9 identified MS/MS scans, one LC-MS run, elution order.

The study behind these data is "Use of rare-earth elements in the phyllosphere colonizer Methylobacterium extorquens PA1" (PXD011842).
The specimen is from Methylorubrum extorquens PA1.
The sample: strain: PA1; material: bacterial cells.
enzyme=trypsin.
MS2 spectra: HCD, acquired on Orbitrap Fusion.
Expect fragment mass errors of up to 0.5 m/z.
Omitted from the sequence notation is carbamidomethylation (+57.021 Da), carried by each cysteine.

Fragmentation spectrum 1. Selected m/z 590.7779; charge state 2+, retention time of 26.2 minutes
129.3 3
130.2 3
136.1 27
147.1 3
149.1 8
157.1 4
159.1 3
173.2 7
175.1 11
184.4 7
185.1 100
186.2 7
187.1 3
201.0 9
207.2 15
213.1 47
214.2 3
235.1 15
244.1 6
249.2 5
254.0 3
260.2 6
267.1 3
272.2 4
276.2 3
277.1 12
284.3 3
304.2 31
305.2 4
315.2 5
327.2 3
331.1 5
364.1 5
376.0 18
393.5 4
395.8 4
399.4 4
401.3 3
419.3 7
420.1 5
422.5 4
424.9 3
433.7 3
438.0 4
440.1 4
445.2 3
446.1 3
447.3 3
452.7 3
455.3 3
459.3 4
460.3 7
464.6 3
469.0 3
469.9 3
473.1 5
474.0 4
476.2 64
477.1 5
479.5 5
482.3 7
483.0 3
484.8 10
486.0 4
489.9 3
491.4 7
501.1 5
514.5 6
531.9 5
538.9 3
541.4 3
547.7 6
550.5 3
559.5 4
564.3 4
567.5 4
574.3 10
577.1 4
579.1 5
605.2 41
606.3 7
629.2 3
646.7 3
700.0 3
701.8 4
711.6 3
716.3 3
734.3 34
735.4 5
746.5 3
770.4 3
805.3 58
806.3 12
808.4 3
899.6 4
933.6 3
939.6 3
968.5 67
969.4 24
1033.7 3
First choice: VIYAEGEDER 0.98
Elemental formula: C50H77N13O20 | Precursor mass error: +0.4 ppm
Labelled peaks: y1 (175.1), y2 (304.2), y5 (605.2), y6 (734.3), y7 (805.3), y8 (968.5), y8^2 (484.8), b2 (213.1), y1-H2O (157.1), y6-H2O (716.3), a2 (185.1), imm. Y (136.1), y5 13C (606.3), y6 13C (735.4), y7 13C (806.3), y8 13C (969.4)

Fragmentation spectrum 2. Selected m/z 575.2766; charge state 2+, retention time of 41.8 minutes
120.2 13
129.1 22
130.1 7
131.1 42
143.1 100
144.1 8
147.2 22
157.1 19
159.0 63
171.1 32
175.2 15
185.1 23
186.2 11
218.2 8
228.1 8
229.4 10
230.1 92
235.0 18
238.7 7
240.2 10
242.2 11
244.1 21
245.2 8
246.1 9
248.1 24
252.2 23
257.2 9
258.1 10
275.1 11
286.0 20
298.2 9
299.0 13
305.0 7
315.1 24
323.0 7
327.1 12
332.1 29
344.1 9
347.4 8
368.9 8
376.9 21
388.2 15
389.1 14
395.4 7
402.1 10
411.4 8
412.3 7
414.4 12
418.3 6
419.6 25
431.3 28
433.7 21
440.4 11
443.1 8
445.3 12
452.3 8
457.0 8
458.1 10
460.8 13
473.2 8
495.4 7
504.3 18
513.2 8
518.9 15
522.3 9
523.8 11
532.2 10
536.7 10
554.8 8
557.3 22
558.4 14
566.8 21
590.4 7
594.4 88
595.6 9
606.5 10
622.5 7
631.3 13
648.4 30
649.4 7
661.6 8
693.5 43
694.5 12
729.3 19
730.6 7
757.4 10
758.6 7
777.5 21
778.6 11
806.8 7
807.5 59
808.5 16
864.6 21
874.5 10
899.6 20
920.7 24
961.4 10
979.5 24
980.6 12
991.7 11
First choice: GLDSEMELQK 0.99
Elemental formula: C47H80N12O19S | Precursor mass error: +0.3 ppm
Labelled peaks: y1 (147.2), y2 (275.1), y3 (388.2), y5 (648.4), y6 (777.5), y7 (864.6), y8 (979.5), b2 (171.1), y2-H2O (257.2), y8-H2O (961.4), a2 (143.1), y5 13C (649.4), y6 13C (778.6), y8 13C (980.6)

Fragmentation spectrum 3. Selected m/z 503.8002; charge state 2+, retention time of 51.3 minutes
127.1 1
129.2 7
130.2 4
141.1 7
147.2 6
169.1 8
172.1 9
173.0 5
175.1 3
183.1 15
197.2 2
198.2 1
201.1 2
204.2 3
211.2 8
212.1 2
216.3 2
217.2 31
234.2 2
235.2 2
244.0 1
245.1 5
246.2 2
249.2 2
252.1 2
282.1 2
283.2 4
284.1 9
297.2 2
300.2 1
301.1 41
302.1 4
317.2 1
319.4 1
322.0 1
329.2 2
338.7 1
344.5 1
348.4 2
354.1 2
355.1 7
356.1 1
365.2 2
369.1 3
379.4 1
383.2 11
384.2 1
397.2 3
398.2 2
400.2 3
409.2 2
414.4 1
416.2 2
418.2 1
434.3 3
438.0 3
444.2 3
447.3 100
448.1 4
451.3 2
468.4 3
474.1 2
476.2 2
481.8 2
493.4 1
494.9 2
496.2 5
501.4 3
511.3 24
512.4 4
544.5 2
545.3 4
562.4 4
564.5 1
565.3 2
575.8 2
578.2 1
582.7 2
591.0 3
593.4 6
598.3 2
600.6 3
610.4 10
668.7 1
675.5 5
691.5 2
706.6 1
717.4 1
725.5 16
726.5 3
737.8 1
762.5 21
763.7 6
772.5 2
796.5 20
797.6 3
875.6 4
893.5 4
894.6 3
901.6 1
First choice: LPADVPLPGK 0.99
Elemental formula: C47H79N11O13 | Precursor mass error: -0.0 ppm | Protein match: Large ribosomal subunit protein uL3 (rplC, A9W4Q1)
Labelled peaks: y1 (147.2), y2 (204.2), y3 (301.1), y5 (511.3), y6 (610.4), y7 (725.5), y8 (796.5), y9 (893.5), y9^2 (447.3), b2 (211.2), b5 (496.2), y3-H2O (283.2), y3-NH3 (284.1), y9-H2O (875.6), a2 (183.1), a4 (369.1), y5 13C (512.4), y7 13C (726.5), y8 13C (797.6)

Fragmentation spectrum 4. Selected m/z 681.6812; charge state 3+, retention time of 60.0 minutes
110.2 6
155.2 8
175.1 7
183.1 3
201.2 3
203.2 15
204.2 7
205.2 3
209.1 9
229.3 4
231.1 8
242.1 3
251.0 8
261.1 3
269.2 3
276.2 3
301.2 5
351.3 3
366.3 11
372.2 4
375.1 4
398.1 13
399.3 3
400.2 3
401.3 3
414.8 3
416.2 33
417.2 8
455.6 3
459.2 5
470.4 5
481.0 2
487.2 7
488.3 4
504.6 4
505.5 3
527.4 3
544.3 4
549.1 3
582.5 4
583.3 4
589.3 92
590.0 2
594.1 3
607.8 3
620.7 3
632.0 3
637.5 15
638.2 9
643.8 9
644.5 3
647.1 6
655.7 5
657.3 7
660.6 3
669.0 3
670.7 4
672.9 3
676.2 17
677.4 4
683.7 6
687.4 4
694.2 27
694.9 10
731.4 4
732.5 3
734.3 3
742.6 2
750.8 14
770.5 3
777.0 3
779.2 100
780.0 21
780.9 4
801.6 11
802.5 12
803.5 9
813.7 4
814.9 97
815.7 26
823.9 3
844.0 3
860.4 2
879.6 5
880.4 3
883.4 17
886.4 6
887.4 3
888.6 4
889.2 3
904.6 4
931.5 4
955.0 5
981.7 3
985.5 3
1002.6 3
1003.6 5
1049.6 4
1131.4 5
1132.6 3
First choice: DYHAGLIASVIGDRAEAER 0.99
Elemental formula: C87H139N27O30 | Precursor mass error: +1.8 ppm
Labelled peaks: y1 (175.1), y3 (375.1), y6 (731.4), y6^2 (366.3), y12^2 (637.5), y13^2 (694.2), y14^2 (750.8), y15^2 (779.2), y16^2 (814.9), y17^2 (883.4), y17^3 (589.3), b3 (416.2), b5 (544.3), b6 (657.3), b3-H2O (398.1), b3-H2O 13C (399.3), b3 13C (417.2)

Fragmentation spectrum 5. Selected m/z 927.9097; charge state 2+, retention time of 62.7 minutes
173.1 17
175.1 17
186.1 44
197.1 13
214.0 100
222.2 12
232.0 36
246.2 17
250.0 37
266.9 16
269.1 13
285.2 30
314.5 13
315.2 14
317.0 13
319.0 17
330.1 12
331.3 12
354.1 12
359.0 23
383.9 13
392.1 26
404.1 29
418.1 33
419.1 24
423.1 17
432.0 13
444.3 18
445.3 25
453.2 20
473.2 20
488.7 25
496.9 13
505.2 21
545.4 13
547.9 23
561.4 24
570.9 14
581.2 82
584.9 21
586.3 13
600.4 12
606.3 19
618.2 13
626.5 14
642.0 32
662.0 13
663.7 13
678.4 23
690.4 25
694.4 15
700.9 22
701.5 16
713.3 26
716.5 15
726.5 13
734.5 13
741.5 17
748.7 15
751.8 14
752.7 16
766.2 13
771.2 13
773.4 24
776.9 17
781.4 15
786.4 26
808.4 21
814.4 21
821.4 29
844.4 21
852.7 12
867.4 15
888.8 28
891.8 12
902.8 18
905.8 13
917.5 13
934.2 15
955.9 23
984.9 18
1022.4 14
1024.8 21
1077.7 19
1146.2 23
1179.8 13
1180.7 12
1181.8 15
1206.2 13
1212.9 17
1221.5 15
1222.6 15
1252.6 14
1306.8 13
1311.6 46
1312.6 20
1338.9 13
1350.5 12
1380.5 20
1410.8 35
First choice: NVACVGDDDQSIYGWR 0.99
Elemental formula: C78H115N23O28S | Precursor mass error: +2.5 ppm | Protein match: DNA 3'-5' helicase (KEC54_01365, A0AAX3WIN6)
Labelled peaks: y1 (175.1), y3 (418.1), y4 (581.2), y5 (694.4), y6 (781.4), y11 (1311.6), y12 (1410.8), y14^2 (821.4), b2 (214.0), b3 (285.2), b4 (445.3), b2-NH3 (197.1), b8-NH3 (814.4), a2 (186.1), y11 13C (1312.6)

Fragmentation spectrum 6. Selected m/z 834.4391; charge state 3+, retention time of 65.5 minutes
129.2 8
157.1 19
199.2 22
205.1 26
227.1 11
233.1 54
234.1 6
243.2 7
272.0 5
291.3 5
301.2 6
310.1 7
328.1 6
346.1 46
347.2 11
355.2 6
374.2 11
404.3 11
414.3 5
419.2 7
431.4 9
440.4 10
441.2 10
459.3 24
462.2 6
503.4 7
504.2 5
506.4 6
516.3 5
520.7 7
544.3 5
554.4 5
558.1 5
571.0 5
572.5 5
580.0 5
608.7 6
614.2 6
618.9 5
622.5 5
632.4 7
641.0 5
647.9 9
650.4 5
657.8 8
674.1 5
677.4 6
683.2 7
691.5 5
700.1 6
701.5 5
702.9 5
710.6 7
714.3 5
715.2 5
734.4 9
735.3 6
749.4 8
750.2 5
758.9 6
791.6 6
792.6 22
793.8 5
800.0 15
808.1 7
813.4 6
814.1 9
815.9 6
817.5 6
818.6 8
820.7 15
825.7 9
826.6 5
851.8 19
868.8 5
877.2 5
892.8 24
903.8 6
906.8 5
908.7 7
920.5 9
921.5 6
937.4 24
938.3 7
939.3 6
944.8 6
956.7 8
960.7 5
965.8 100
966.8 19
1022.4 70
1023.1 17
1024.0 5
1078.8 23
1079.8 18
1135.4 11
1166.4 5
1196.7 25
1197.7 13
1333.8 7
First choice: TMIILGGNPAEAHPISMQHVLSGK 0.99
Elemental formula: C109H181N31O32S2 | Precursor mass error: +1.0 ppm
Labelled peaks: y3 (291.3), y4 (404.3), y5 (503.4), y11 (1196.7), y12 (1333.8), y13^2 (702.9), y16^2 (851.8), y17^2 (908.7), y18^2 (937.4), y19^2 (965.8), y20^2 (1022.4), y21^2 (1078.8), y22^2 (1135.4), b2 (233.1), b3 (346.1), b4 (459.3), b3-H2O (328.1), b4-H2O (441.2), b5-H2O (554.4), b15-H2O^2 (749.4), a2 (205.1), a4 (431.4), y11 13C (1197.7)

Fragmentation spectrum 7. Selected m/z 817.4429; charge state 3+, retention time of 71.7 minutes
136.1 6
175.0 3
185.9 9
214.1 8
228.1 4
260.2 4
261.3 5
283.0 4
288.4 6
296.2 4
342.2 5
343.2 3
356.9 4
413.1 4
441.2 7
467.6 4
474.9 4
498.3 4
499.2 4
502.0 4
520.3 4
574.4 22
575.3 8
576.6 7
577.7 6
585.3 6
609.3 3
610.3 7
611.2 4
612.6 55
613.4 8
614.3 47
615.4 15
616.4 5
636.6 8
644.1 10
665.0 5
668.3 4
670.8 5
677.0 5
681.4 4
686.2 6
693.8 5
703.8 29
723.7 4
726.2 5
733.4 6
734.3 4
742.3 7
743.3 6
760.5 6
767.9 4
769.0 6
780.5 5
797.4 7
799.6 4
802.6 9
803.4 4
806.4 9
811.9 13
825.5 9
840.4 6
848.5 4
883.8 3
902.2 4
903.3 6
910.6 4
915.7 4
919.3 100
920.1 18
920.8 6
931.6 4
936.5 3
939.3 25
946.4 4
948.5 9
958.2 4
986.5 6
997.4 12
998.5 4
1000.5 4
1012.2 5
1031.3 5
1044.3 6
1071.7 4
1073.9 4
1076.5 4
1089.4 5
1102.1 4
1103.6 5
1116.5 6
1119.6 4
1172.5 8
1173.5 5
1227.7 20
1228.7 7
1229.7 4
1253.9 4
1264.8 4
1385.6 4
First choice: LNDRDPQRIDAGLALIDANLTR 0.99
Elemental formula: C103H176N34O35 | Precursor mass error: +1.3 ppm | Protein match: 3-hydroxybutyryl-CoA dehydrogenase (hbdA, A0A1P8QWF7)
Labelled peaks: y1 (175.0), y5 (574.4), y7 (802.6), y8 (915.7), y9 (986.5), y12 (1227.7), y15^2 (806.4), y17^2 (919.3), y19^3 (703.8), b2 (228.1), b10^2 (612.6), b17^2 (939.3), b18-H2O^3 (644.1), b5 or y12^2 (614.3), p-H2O^3 (811.9), y5 13C (575.3), y12 13C (1228.7)

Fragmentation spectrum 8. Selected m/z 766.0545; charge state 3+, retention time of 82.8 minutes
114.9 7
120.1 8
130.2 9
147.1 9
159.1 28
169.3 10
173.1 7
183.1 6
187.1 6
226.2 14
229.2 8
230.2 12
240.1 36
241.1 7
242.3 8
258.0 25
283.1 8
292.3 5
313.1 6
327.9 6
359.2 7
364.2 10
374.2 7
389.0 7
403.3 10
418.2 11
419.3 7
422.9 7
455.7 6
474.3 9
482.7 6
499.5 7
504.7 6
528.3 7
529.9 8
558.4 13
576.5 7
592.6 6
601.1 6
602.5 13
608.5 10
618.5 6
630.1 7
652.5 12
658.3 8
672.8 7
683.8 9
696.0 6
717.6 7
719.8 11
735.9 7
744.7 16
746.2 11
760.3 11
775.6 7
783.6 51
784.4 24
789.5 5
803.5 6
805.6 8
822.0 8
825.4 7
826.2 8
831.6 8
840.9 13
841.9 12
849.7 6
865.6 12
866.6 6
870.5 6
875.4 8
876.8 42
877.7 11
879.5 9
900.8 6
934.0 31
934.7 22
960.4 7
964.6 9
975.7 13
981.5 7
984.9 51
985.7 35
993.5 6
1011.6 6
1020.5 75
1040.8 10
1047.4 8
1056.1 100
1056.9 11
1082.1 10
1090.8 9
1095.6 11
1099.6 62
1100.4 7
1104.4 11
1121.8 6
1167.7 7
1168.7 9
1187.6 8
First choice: VSAATDADWRTEYLDAIISAK 0.99
Elemental formula: C101H158N26O35 | Precursor mass error: +1.5 ppm | Protein match: Gamma-glutamyl phosphate reductase (proA, A9W6Q2)
Labelled peaks: y1 (147.1), y4 (418.2), y6 (602.5), y9 (993.5), y13^2 (783.6), y14^2 (840.9), y15^2 (876.8), y16^2 (934.0), y17^2 (984.9), y18^2 (1020.5), b2 (187.1), b3 (258.0), b12^2 (652.5), b3-H2O (240.1), a3 (230.2), p-H2O^3 (760.3)

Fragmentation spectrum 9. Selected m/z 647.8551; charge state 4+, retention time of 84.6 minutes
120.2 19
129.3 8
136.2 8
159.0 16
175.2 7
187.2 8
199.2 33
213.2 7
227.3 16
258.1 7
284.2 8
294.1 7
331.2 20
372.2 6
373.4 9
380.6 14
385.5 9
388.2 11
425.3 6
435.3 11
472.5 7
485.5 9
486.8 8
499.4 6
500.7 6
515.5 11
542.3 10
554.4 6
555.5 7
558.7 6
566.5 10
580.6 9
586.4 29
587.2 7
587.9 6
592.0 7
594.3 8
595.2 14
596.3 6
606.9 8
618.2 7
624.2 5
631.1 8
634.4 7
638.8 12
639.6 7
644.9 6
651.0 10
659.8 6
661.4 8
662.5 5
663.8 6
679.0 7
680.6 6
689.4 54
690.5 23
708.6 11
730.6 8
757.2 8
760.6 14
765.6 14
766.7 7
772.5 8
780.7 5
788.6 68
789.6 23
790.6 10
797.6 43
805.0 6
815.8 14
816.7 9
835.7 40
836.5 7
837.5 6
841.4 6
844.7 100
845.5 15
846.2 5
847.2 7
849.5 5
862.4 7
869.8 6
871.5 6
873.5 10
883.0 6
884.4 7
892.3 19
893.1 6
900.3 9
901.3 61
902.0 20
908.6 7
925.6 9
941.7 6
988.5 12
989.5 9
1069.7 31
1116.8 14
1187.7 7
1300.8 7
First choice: NRLTGFVLGTNDLAKDTWAQLVR 0.99
Elemental formula: C115H186N34O34 | Precursor mass error: +1.6 ppm | Protein match: CoA ester lyase (BK022_19255, A0A1S1P2F1)
Labelled peaks: y1 (175.2), y4 (515.5), y5 (586.4), y6 (772.5), y7 (873.5), y8 (988.5), y9 (1116.8), y10 (1187.7), y10^2 (594.3), y11 (1300.8), y11^2 (651.0), y12^2 (708.6), y13^2 (765.6), y14^2 (815.8), y15^2 (844.7), y16^2 (901.3), b2^2 (136.2), b4 (485.5), b5 (542.3), b6 (689.4), b7 (788.6), b12^2 (644.9), y15-H2O^2 (835.7), b17-H2O^2 (900.3), a7 (760.6), imm. F (120.2), imm. W (159.0), y5 13C (587.2), b6 13C (690.5), b7 13C (789.6), y8 13C (989.5)